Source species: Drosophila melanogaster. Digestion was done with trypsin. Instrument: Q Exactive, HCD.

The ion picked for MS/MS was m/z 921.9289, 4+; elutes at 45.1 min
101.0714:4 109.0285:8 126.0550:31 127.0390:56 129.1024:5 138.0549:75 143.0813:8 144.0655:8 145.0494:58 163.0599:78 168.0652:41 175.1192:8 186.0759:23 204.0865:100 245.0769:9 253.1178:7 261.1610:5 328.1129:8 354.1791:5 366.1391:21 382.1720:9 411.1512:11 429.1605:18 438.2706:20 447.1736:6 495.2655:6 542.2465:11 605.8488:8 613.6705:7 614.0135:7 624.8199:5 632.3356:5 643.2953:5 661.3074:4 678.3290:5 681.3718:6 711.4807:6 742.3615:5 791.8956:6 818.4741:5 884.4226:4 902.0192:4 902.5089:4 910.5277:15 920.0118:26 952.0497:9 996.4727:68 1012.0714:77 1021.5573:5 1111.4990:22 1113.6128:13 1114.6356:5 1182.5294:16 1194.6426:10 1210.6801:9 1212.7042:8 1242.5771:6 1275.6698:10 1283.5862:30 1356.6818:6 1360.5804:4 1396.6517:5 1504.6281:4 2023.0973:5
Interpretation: unidentified